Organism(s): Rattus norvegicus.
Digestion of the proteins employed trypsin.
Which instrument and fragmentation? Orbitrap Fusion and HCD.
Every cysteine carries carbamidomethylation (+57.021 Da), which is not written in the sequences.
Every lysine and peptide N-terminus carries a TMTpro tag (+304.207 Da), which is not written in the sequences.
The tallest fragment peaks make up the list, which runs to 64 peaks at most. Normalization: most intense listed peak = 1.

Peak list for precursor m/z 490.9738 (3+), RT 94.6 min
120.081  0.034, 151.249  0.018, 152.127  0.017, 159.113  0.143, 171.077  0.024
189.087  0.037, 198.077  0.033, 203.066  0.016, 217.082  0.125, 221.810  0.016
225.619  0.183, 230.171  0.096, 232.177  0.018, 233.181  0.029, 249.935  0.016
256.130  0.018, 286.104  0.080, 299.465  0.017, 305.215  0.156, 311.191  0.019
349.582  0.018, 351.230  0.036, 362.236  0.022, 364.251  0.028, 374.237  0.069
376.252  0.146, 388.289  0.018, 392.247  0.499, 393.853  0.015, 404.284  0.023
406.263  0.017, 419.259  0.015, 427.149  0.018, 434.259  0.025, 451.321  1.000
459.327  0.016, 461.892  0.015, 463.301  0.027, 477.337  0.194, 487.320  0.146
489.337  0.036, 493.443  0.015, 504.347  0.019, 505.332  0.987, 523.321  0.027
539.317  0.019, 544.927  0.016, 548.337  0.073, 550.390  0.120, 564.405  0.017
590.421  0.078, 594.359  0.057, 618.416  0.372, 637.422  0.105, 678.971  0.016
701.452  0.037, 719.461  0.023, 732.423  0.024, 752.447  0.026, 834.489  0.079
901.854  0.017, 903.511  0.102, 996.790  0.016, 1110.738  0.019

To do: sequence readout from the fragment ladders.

The precursor appears at m/z 490.9738 with charge 3+; its neutral mass is 1469.900 Da.

Stepping through the y ions from the C-terminus, beginning from water plus a proton (19.018):
y1 451.321: +432.303 = K(+304.21)
y2 550.390: +99.069 = V
y3 637.422: +87.032 = S
y4 752.447: +115.025 = D
End of the y ladder to MH+: 718.46 = residues left unassigned

We read the b series from the N-terminus, starting from a proton (1.007):
b1 392.247: +391.240 = S with the terminal +304.21
b2 505.332: +113.085 = L/I
b3 618.416: +113.084 = L/I
b4 719.461: +101.045 = T
b5 834.489: +115.028 = D
Final b -> MH+ less water: 618.41 = residues left unassigned

The sequence assigned to this spectrum is SIITDSVK, and its computed mass is 1469.895 Da. These steps cannot tell L from I.

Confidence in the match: near certain
Interpreted peaks: y1 = 451.321 | b2 = 505.332 | b1 = 392.247 | b3 = 618.416 | a2 = 477.337 | cleaved tag = 305.215 | b2-H2O = 487.320 | TD internal = 217.082 | y2 = 550.390 | y3 = 637.422 | b6-H2O = 903.511 | b5 = 834.489 | a3 = 590.421 | TD-CO internal = 189.087 | b4-H2O = 701.452 | a1 = 364.251 | y4 = 752.447 | b4 = 719.461 | DS internal = 203.066